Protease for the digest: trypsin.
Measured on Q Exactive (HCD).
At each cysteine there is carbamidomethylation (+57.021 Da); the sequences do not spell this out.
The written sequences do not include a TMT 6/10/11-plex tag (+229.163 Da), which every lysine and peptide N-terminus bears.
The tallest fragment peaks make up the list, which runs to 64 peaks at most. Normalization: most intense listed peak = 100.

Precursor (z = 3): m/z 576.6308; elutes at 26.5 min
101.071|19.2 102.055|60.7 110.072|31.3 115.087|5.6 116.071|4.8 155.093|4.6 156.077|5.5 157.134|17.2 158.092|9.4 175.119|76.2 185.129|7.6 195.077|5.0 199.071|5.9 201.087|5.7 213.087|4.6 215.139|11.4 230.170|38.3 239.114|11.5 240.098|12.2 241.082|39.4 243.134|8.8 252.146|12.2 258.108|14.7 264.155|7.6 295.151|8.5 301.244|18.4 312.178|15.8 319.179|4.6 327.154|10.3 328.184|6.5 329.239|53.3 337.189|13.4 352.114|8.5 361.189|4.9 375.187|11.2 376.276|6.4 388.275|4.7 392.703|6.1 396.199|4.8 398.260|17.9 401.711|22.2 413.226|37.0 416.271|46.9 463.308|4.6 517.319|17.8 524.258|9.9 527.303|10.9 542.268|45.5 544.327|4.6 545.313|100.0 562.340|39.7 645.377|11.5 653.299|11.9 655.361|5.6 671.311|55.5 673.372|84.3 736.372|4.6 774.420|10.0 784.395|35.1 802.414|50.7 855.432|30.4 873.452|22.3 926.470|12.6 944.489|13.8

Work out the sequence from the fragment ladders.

The neutral mass is 1726.871 Da for the 3+ precursor at m/z 576.6308.

Stepping through the y ions from the C-terminus, beginning from water plus a proton (19.018):
y1 175.119: +156.101 = R
y2 312.178: +137.059 = H
y3 413.226: +101.048 = T
y4 542.268: +129.042 = E
y5 671.311: +129.043 = E
y6 784.395: +113.084 = L/I
y7 855.432: +71.037 = A
y8 926.470: +71.038 = A
Mass difference, last y ion to MH+: 801.41 = a gap, not read here

The b ions, taken from the N-terminus, build up from a proton (1.007):
b1 329.239: +328.232 = V with the terminal +229.16
b2 416.271: +87.032 = S
b3 545.313: +129.042 = E
b4 673.372: +128.059 = Q
b5 802.414: +129.042 = E
b6 873.452: +71.038 = A
b7 944.489: +71.037 = A

The matching sequence is VSEQEAALEETHR, which has a calculated mass of 1726.869 Da. The steps do not tell L from I, so the letters chosen there are not shown by the ladders.

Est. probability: 0.99
Fragment ions:
101.071	imm. Q
102.055	imm. E
110.072	imm. H
157.134	internal AL-CO
158.092	y1-NH3
175.119	y1
185.129	internal AL
201.087	internal EA
215.139	internal LE-CO
230.170	tag ion
239.114	internal TH
240.098	internal EQ-H2O
243.134	internal LE
258.108	internal EQ
295.151	y2-NH3
301.244	a1
312.178	y2
327.154	y5-H2O++
329.239	b1
388.275	a2
392.703	y6++
396.199	y3-NH3
398.260	b2-H2O
413.226	y3
416.271	b2
517.319	a3
524.258	y4-H2O
527.303	b3-H2O
542.268	y4
545.313	b3
645.377	a4
653.299	y5-H2O
655.361	b4-H2O
671.311	y5
673.372	b4
774.420	a5
784.395	y6
802.414	b5
855.432	y7
873.452	b6
926.470	y8
944.489	b7